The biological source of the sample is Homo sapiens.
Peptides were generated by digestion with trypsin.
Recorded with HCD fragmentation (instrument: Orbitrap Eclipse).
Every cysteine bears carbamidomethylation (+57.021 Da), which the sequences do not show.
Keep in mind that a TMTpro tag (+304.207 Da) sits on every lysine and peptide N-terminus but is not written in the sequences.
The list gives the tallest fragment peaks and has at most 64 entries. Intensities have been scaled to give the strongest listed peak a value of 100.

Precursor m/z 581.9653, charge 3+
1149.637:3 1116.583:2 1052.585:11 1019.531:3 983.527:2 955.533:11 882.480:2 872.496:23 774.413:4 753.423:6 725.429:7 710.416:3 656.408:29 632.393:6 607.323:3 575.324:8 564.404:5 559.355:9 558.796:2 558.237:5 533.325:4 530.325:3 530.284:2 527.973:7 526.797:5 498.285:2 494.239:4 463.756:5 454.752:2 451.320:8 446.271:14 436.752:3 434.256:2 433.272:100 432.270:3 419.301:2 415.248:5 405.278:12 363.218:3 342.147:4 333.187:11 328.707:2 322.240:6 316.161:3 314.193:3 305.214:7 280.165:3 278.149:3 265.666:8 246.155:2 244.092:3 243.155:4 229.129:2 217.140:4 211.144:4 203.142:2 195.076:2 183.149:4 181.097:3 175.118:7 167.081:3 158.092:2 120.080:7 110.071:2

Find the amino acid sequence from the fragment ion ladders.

With a charge of 3+, the precursor at m/z 581.9653 amounts to 1742.874 Da as a neutral molecule.

Stepping through the y ions from the C-terminus, beginning from water plus a proton (19.018):
y1 175.118: +156.100 = R
y2 246.155: +71.037 = A
y3 333.187: +87.032 = S
y4 446.271: +113.084 = L/I
y5 559.355: +113.084 = L/I
y6 656.408: +97.053 = P
Beyond the last y ion, up to the whole peptide (MH+): 1087.47 = a gap, not read here

The b series goes from the N-terminus, and its starting value is a proton (1.007):
b1 433.272: +432.265 = Q with the terminal +304.21
b2 530.325: +97.053 = P
b4 774.413: +244.088 = a gap consistent with D + E, or M(+15.99) + P

Given the precursor mass, the b ion at 774.413 and the y ion at 656.408 break bonds that are 314.07 apart: a gap, not read here

That gives QP[244.088][314.07]PLLSAR; these steps do not settle the rest. L stands for leucine or isoleucine, which have the same mass.

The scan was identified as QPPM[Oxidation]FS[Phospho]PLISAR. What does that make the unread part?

Gap 244.088 -> PM[Oxidation] (244.088)
Gap 314.07 -> FS[Phospho] (314.067)
The peptide's calculated mass is 1742.875 Da.

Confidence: near certain
Marked peaks: b1+ 433.272, y6+ 656.408, y8-H3PO4+ 872.496, y4+ 446.271, a1+ 405.278, y3+ 333.187, y5+ 559.355, cleaved tag 305.214, y7-H3PO4+ 725.429, y1+ 175.118, imm(F) 120.080, int PPM[Oxidation] 342.147, int PL-CO 183.149, b4+ 774.413, int PL 211.144, y11-H3PO4++ 607.323, b4-CH4SO+ 710.416, b2+ 530.325, y8-H3PO4++ 436.752, y3-NH3+ 316.161, y7-H3PO4++ 363.218, y9-H3PO4+ 1019.531, y1-NH3+ 158.092, y6++ 328.707, y10-H3PO4+ 1116.583, y2+ 246.155, y2-NH3+ 229.129, y10-H3PO4++ 558.796